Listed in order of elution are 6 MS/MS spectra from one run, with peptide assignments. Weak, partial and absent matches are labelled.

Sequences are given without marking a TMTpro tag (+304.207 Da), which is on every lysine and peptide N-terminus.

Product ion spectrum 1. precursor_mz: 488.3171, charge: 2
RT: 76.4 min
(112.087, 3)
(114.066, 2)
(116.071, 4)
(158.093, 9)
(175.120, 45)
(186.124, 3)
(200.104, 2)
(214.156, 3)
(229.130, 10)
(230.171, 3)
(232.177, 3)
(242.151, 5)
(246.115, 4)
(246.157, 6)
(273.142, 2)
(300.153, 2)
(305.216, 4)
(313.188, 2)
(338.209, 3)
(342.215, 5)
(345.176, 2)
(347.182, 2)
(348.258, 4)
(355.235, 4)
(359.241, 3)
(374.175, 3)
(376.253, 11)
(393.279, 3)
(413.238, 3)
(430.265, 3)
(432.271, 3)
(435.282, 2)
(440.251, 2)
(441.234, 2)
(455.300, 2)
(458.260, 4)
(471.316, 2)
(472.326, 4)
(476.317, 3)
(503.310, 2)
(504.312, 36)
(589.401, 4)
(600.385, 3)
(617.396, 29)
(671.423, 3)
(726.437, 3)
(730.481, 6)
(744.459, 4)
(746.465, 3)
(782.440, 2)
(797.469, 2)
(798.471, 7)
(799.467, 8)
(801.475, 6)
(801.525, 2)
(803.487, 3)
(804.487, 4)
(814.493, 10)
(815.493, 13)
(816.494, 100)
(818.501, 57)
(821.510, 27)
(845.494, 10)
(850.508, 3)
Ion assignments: y1 at 175.12 | y2 at 246.16 | y3 at 359.24 | y4 at 472.33 | y6 at 600.39 | b1 at 376.25 | b3 at 504.31 | b4 at 617.40 | b5 at 730.48 | b6 at 801.53 | y1-NH3 at 158.09 | y2-NH3 at 229.13 | y3-NH3 at 342.22 | y4-NH3 at 455.30 | a1 at 348.26 | a3 at 476.32 | a4 at 589.40 | AGL internal at 242.15 | AGLL internal at 355.24 | imm R-NH3 at 112.09 | whole tag at 305.22
Putative peptide: AAGLLAR
Estimated confidence: 0.55

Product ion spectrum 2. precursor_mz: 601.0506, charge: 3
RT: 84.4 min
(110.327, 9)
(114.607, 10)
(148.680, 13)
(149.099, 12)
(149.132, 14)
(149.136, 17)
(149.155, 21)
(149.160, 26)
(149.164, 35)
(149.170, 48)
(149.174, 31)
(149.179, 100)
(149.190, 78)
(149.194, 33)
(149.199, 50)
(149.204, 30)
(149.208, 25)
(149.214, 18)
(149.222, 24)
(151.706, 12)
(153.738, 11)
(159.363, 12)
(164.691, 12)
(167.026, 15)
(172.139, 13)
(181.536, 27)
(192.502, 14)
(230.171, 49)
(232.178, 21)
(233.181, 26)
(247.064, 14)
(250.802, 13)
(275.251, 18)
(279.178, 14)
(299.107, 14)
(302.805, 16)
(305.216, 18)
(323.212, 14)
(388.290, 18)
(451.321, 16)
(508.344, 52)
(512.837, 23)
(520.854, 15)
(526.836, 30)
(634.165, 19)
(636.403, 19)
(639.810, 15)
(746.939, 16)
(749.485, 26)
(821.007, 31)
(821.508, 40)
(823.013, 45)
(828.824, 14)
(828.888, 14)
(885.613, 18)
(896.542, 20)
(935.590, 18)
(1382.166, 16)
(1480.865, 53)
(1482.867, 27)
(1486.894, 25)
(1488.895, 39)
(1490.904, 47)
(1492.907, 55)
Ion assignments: y1 at 451.32 | y2 at 508.34 | y3 at 636.40 | y4 at 749.49 | y6 at 935.59 | b4^2 at 526.84 | whole tag at 305.22
Putative peptide: EKSVLQGK
Estimated confidence: 0.85
Formula: C62[13C]21H144N14[15N]6O22

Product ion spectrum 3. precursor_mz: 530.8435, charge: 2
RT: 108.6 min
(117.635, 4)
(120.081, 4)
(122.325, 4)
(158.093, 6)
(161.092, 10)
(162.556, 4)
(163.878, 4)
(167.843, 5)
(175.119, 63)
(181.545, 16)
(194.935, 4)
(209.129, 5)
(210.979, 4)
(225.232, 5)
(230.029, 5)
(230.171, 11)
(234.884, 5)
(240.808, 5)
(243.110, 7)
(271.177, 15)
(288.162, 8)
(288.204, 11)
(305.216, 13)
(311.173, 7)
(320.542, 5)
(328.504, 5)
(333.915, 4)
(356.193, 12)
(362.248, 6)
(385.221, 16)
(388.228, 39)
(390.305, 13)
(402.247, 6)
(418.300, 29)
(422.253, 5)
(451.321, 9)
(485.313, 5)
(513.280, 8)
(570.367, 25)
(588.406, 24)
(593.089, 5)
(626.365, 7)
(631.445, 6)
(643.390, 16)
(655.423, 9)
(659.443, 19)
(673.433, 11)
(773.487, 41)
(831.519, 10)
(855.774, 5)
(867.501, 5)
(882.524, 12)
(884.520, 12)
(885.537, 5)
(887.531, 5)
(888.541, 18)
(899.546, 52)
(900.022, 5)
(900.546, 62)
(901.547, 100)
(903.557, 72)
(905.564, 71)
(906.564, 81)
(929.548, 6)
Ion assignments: y1 at 175.12 | y2 at 288.20 | y3 at 402.25 | y6 at 643.39 | b1 at 418.30 | b3 at 588.41 | b4 at 659.44 | b5 at 773.49 | y1-NH3 at 158.09 | y2-NH3 at 271.18 | y3-NH3 at 385.22 | y5-NH3 at 513.28 | y6-NH3 at 626.37 | a1 at 390.31 | a4 at 631.45 | GAN internal at 243.11 | LGAN internal at 356.19 | whole tag at 305.22
Putative peptide: LLGANIR
Estimated confidence: 0.60

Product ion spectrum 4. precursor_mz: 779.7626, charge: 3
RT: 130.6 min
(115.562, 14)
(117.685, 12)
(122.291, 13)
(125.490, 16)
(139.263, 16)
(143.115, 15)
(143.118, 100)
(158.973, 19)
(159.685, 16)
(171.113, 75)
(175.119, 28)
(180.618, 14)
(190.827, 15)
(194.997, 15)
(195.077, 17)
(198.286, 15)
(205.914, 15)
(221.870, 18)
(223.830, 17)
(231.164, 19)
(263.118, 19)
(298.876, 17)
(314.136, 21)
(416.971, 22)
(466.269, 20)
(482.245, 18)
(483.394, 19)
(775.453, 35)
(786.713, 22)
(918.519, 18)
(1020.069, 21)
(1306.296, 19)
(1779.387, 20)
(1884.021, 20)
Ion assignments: none made
Putative peptide: unassigned

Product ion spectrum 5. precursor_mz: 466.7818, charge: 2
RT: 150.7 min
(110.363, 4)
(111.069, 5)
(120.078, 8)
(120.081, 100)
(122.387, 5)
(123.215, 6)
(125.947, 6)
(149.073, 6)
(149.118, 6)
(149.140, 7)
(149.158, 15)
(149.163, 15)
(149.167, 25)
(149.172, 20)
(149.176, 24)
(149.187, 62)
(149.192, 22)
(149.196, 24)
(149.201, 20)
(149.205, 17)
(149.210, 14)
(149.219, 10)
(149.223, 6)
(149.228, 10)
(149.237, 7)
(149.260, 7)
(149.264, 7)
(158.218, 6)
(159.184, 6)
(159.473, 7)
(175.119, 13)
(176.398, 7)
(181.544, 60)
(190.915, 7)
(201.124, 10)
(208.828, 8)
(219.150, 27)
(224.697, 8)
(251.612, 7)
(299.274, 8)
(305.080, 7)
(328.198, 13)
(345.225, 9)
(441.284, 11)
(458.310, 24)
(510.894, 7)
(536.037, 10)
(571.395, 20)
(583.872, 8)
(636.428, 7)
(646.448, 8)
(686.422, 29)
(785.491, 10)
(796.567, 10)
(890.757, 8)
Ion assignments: none made
Putative peptide: unidentified

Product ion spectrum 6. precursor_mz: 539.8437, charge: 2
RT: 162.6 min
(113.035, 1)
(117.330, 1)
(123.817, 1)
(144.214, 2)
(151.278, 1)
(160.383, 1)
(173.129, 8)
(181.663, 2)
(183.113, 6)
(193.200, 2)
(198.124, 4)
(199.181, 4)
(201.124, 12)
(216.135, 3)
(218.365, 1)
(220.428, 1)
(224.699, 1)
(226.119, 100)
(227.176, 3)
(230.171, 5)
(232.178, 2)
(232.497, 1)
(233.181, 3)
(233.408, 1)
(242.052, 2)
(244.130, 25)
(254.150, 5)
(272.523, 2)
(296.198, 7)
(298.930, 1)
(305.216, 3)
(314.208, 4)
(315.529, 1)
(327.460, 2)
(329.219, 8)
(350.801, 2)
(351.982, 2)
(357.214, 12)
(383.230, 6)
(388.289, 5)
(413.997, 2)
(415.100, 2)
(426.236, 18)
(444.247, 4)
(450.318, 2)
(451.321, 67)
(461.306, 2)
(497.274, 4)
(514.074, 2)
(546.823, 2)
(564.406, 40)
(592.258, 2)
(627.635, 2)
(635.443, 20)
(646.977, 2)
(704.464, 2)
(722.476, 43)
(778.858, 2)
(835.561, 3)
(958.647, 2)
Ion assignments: none made
Putative peptide: no reliable match

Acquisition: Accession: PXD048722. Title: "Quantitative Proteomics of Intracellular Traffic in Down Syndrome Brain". Sample: Mus musculus. Conditions of this sample: strain: Ts65Dn x B6C3F1 offspring; material: cerebral cortex synaptic fraction; extract: Triton-insoluble synaptic fraction. Proteolysis was carried out with trypsin. The mass spectrometer was Orbitrap Fusion.